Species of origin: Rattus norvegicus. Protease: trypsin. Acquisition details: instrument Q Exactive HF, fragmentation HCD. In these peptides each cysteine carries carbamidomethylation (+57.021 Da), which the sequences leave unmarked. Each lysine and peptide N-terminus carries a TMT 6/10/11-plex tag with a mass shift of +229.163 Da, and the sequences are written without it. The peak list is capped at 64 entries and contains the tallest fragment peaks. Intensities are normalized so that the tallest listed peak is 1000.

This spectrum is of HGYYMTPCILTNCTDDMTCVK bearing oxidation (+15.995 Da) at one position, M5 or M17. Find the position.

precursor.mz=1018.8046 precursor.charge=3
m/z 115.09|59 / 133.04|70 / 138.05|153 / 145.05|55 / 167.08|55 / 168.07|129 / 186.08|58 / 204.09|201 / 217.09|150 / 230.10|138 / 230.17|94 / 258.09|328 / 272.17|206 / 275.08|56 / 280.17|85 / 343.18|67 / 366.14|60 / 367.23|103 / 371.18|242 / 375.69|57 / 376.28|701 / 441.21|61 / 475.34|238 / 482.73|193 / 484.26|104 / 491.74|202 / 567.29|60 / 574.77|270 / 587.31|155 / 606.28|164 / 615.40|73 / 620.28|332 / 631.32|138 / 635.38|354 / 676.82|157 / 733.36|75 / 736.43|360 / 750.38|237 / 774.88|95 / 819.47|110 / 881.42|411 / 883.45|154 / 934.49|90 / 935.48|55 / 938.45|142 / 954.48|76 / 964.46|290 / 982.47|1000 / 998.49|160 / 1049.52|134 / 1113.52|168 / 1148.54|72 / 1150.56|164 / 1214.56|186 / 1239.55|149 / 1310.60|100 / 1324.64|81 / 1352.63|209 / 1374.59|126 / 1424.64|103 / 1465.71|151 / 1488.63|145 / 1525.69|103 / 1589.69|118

The peptide is HGYYMTPCILTNCTDDM[+15.9949]TCVK, with the modification on M17. Looking at b8(2+) at 620.28, b5 at 881.42 and b6 at 982.47, the match is with M17, not with M5.

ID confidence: confident
Peak identities:
133.04  Imm-C(cam)
230.10  PC-CO internal
230.17  cleaved tag
258.09  PC internal
275.08  NC internal
367.23  b1
371.18  PCI internal
375.69  b4(2+)
376.28  y1
441.21  b5(2+)
475.34  y2
482.73  b6-H2O(2+)
484.26  PCIL internal
491.74  b6(2+)
587.31  b3
620.28  b8(2+)
635.38  y3
676.82  b9(2+)
733.36  b10(2+)
736.43  y4
750.38  b4
774.88  b11-H2O(2+)
819.47  y5-CH4SO
881.42  b5
883.45  y5
934.49  y6-CH4SO
954.48  a6
964.46  b6-H2O
982.47  b6
998.49  y6
1049.52  y7-CH4SO
1113.52  y7
1150.56  y8-CH4SO
1214.56  y8
1239.55  b8
1310.60  y9-CH4SO
1324.64  a9
1352.63  b9
1374.59  y9
1424.64  y10-CH4SO
1465.71  b10
1488.63  y10
1525.69  y11-CH4SO
1589.69  y11